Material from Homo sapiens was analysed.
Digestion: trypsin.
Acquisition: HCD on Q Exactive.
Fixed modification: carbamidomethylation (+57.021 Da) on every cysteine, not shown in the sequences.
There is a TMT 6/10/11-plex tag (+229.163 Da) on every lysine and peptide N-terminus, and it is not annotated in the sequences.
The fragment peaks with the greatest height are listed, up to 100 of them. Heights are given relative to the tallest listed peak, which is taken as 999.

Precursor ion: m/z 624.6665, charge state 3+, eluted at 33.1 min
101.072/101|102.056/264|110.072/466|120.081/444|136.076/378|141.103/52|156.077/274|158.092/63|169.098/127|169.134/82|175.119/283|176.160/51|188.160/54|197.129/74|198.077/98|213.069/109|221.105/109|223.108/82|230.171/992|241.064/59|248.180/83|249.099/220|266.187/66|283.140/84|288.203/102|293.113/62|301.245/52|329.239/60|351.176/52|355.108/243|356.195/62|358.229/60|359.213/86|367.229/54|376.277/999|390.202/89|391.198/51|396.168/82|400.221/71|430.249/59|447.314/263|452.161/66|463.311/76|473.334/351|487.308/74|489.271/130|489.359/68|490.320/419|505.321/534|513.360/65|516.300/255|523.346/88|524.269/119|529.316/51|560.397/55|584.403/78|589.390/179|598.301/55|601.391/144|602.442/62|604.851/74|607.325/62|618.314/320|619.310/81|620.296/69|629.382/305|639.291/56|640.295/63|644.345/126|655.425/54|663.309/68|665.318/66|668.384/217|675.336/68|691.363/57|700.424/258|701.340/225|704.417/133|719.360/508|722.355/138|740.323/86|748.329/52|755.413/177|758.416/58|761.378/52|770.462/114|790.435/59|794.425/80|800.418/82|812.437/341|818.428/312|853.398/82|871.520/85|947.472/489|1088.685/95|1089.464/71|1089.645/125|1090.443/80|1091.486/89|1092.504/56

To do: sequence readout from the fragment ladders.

Taking the precursor at m/z 624.6665 with its charge of 3+, we get a neutral mass of 1870.978 Da.

Starting from water plus a proton (19.018), the y series reads from the C-terminus:
y1 376.277: +357.259 = K(+229.16)
y2 505.321: +129.044 = E
y3 668.384: +163.063 = Y
y4 755.413: +87.029 = S
y5 812.437: +57.024 = G
From the last y ion to the intact peptide (MH+): 1059.55 = residues left unassigned

We read the b series from the N-terminus, starting from a proton (1.007):
b1 390.202: +389.195 = C(+57.02) with the terminal +229.16
b2 489.271: +99.069 = V
b3 618.314: +129.043 = E
b4 719.360: +101.046 = T
b5 818.428: +99.068 = V
b6 947.472: +129.044 = E

b 947.472 plus y 812.437 differs from the neutral mass plus two protons by 113.08 = L/I

We match the spectrum to CVETVELGSYEK, calculated mass 1870.975 Da. Caveat: nothing in these steps tells L from I.

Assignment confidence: near certain, 99%
Assignments:
102.056 immonium E
136.076 immonium Y
230.171 cleaved tag
376.277 y1
390.202 b1
487.308 y2-H2O
489.271 b2
505.321 y2
618.314 b3
668.384 y3
691.363 a4
719.360 b4
755.413 y4
790.435 a5
794.425 y5-H2O
800.418 b5-H2O
812.437 y5
818.428 b5
947.472 b6